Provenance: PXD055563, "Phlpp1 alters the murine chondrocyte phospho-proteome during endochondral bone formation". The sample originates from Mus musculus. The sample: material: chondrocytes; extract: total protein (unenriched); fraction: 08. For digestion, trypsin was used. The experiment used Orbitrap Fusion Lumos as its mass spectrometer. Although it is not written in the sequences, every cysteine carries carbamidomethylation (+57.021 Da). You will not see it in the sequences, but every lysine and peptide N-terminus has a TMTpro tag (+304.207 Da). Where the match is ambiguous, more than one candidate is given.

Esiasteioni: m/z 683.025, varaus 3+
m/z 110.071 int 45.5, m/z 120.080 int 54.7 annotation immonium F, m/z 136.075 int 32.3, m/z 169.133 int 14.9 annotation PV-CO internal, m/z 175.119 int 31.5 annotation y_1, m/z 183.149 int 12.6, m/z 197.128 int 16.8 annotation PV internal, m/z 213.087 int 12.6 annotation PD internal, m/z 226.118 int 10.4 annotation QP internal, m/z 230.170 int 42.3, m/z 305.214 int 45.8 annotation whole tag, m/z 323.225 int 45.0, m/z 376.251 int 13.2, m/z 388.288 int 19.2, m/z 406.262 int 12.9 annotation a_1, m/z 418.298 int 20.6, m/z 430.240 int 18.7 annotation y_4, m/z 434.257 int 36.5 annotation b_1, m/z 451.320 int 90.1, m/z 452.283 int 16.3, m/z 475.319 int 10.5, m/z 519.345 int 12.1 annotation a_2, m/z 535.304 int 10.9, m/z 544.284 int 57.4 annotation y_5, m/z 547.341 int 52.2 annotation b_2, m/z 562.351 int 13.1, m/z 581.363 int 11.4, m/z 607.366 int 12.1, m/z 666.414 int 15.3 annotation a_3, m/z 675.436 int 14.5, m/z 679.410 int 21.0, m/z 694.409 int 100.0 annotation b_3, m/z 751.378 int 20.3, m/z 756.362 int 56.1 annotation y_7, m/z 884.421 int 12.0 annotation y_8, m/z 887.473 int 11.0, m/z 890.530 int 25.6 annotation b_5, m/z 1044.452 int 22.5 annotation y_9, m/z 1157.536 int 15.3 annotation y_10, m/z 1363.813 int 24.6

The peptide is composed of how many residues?
Length: 15 residues.

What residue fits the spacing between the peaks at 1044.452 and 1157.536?
gap=113.084; residue=leucine or isoleucine (L/I); residue mass=113.084

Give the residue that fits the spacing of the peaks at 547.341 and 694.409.
Peak-to-peak difference 147.068; matches phenylalanine (F), residue mass 147.068.

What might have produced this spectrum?
ELFPVLCQPDNPSAR (confident)

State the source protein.
ATP-dependent RNA helicase DHX8 (Dhx8, A2A4P0), residues 117 to 131.